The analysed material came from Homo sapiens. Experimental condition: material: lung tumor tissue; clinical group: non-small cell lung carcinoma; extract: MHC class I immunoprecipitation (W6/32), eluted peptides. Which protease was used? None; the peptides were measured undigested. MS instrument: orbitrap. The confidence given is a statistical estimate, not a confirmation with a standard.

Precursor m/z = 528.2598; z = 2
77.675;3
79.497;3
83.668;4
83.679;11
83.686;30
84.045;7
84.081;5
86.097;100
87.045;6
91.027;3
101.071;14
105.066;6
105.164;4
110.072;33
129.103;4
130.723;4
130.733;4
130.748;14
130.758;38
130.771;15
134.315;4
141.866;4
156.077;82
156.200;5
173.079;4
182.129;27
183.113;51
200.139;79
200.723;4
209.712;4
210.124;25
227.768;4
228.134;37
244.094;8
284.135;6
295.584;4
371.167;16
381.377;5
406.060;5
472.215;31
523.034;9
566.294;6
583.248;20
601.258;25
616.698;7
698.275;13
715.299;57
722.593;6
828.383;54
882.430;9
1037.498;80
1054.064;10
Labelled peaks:
- y1 +H, 156.077
- y2 +Q, 284.135
- y3 +S, 371.167
- y4 +T, 472.215
- y5 +E, 601.258
- y6 +N, 715.299
- y7 +I, 828.383
- b2 +QV, 228.134
- y5-18, 583.248
- y6-17, 698.275
- b2-18, 210.124
- b5-18, 566.294
- b8-18, 882.430
- a1, 101.071
- a2, 200.139
- int NE, 244.094
- E-18 immonium, 84.045
- L/I immonium, 86.097
- H immonium, 110.072
What it could be: {"QVINETSQH": "99%"}
Theoretical neutral mass: 1054.5043 Da | Share of listed intensity explained: 61% | Bonds covered: 7 of 8 | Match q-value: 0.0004 | From protein: Vimentin (VIM, P08670) | Residues whose order the peaks leave open: Q1-V2